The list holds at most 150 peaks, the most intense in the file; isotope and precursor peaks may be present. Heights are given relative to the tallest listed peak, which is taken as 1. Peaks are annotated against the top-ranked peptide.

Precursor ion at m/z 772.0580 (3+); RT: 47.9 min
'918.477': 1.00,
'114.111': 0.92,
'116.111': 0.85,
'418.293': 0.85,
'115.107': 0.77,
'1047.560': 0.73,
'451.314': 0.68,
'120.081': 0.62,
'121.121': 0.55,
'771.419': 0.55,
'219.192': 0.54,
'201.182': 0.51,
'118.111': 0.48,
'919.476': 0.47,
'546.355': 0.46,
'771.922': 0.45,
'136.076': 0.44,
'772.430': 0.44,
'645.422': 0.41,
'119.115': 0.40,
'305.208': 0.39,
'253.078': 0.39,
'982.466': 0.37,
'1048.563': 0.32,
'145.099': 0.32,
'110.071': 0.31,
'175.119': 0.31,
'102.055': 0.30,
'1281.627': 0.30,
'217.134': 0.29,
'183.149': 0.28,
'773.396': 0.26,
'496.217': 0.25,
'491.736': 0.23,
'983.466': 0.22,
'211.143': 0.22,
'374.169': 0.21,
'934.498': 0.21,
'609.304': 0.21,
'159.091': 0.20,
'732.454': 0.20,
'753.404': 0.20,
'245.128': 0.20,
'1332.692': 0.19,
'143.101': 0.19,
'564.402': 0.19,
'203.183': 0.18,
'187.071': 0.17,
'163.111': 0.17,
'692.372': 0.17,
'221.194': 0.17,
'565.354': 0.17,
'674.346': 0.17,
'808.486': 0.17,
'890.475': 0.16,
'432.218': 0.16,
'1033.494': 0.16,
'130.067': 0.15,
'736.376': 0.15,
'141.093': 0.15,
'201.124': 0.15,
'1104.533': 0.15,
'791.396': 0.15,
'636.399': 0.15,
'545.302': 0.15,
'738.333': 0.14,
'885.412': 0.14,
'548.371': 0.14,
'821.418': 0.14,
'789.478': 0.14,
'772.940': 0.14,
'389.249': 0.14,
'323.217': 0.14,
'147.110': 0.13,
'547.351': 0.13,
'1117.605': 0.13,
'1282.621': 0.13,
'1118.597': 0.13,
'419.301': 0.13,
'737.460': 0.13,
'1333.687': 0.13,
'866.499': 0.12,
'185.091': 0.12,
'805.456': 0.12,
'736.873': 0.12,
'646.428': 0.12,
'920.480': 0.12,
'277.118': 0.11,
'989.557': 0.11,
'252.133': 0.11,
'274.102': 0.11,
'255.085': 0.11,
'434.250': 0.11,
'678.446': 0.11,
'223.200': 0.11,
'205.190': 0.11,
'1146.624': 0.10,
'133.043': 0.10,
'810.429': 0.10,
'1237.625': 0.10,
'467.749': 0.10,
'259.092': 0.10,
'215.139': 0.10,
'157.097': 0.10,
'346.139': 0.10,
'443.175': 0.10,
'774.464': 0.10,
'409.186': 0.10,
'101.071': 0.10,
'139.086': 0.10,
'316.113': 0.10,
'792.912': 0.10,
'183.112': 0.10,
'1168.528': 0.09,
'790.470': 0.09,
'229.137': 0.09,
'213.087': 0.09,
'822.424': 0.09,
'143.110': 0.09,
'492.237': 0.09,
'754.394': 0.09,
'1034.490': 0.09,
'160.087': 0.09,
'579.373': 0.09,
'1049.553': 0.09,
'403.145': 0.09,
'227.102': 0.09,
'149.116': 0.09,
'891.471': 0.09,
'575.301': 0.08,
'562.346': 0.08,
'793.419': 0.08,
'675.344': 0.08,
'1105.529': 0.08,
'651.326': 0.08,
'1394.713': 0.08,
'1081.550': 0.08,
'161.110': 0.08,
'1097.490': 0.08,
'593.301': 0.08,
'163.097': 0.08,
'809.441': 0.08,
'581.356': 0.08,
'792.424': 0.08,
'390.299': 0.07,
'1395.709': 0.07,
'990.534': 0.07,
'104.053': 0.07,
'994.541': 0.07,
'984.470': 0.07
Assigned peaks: 175.119 y1 +R | 409.186 y3 +SM[+15.9949] | 496.217 y4 +S | 609.304 y5 +I | 885.412 y7 +FE | 982.466 y8 +P | 491.736 y8++ | 1097.490 y9 +D | 1168.528 y10 +A | 418.293 b1 +[+304.2054]-L | 546.355 b2 +Q | 645.422 b3 +V | 732.454 b4 +S | 789.478 b5 +G | 1047.560 b7 +EE | 1146.624 b8 +V | 1332.692 b10 +AD | 432.218 y4-CH4SO | 545.302 y5-CH4SO | 674.346 y6-CH4SO | 821.418 y7-CH4SO | 1033.494 y9-CH4SO | 1104.533 y10-CH4SO | 390.299 a1 | 274.102 int. SGE | 316.113 int. GEE | 374.169 int. PFE | 403.145 int. SGEE | 101.071 imm. Q | 102.055 imm. E | 104.053 imm. M | 114.111 tag reporter | 115.107 tag reporter | 116.111 tag reporter | 118.111 tag reporter | 119.115 tag reporter | 121.121 tag reporter | 492.237 y8++ isotope | 646.428 b3 isotope | 675.344 y6-CH4SO isotope | 822.424 y7-CH4SO isotope | 983.466 y8 isotope | 984.470 y8 2nd isotope | 1034.490 y9-CH4SO isotope | 1048.563 b7 isotope | 1105.529 y10-CH4SO isotope | 1333.687 b10 isotope
Candidates, best first:
1. [+304.2054]-LQVSGEEVADPFEISSM[+15.9949]R | 99%
Modifications: an iTRAQ 8-plex tag on the N-terminus and oxidation on M17
Explained intensity: 40%
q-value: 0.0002
Neutral mass: 2313.152 Da

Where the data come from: Sample source (organism): Penaeus vannamei. Recorded for this sample: material: hepatopancreas; treatment: white spot syndrome virus infection; time: 12 h post infection. Protease: trypsin. Instrument | Q Exactive HF.